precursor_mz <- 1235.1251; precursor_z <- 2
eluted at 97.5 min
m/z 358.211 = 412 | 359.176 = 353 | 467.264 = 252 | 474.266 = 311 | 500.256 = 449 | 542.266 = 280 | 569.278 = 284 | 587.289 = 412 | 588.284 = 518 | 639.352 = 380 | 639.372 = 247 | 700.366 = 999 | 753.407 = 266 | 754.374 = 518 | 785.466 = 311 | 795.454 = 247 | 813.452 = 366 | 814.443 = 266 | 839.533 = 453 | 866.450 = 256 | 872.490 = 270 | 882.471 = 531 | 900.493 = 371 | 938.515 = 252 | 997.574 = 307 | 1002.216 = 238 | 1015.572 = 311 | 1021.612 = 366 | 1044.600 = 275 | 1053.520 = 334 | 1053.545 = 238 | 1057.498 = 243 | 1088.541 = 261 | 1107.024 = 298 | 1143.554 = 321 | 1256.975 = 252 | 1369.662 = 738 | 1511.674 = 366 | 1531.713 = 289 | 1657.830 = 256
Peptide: ALC[Propionamide]LDLLSLSAAC[Propionamide]DALDQHNLK
Confidence: good, 90%
PTMs: propionamide on C3 and propionamide on C13
Monoisotopic mass: 2468.2403 Da
Intensity explained: 43%
Bonds covered: 10 of 21
From protein: Dystrophin (DMD, P11532)
Position in protein: 3118-3139
Taxon: Homo sapiens
Observed mass: 2468.236 Da
What each peak is:
  359.176 b3+
  569.278 b5-H2O+
  587.289 b5+
  639.352 y5+
  700.366 b6+
  754.374 y6+
  795.454 b7-H2O+
  813.452 b7+
  872.490 a8+
  882.471 b8-H2O+
  900.493 b8+
  938.515 y8+
  1053.520 y9+
  1369.662 y12+

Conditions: Organism: Homo sapiens. Conditions of this sample: material: cerebral cortex; clinical group: chronic traumatic encephalopathy; extract: sarkosyl-insoluble fraction. Proteolytic enzyme: trypsin. Spectra from timsTOF Pro.